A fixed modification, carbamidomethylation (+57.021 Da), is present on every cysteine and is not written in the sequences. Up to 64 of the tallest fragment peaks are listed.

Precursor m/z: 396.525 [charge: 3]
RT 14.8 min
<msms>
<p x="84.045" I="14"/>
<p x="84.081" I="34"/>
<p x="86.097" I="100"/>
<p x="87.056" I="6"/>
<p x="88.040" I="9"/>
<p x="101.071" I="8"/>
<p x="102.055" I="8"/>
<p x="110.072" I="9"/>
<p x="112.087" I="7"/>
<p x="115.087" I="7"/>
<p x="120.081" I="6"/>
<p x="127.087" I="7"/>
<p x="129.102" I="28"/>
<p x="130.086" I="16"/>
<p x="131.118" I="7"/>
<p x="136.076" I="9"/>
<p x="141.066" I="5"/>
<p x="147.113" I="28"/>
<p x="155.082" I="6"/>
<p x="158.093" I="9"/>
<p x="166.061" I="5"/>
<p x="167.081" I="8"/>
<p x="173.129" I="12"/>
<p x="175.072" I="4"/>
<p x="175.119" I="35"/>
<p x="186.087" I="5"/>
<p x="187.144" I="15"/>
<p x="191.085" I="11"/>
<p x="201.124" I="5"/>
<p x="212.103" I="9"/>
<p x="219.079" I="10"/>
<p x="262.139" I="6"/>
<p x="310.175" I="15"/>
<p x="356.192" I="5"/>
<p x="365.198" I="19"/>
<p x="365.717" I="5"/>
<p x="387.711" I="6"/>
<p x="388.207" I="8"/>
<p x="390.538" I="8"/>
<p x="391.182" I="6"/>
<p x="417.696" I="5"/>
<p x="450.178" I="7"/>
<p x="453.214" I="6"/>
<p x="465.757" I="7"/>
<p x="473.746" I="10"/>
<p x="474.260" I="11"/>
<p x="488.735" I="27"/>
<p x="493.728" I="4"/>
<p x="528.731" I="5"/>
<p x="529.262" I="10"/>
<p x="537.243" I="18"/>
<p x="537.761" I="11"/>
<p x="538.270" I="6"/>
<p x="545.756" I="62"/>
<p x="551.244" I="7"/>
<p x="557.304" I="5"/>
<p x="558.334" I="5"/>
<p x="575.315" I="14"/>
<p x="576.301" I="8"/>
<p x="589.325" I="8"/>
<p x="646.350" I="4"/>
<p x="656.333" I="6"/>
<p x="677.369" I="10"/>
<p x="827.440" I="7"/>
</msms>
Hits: {"PNAAIRDCDR": "99%"}
Formula: C46H78N18O17S; Calculated mass: 1186.5513 Da; Intensity explained: 38%; Backbone bonds with an ion: 6 of 9; Protein match: Hsc70-interacting protein (St13, Q99L47); Organism: Mus musculus; Precursor neutral mass: 1186.553 Da
Interpreted peaks:
y1: 175.12
y3: 450.18
y6²⁺: 417.70
y7²⁺: 453.21
y8²⁺: 488.74
y9²⁺: 545.76
b2: 212.10
y1-NH3: 158.09
y9-NH3²⁺: 537.24
L/I immonium: 86.10
N immonium: 87.06
D immonium: 88.04
R-NH3 immonium: 112.09

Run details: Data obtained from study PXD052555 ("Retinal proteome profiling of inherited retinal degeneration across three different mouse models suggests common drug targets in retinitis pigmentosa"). The analysed material came from Mus musculus. Conditions of this sample: material: retina; genotype: wild type; health: healthy; time: postnatal day 38; setting: dark rearing to postnatal day 28, then cyclic light rearing for 9 days; sex: female. Cleaved with trypsin. Setup: Q Exactive, HCD.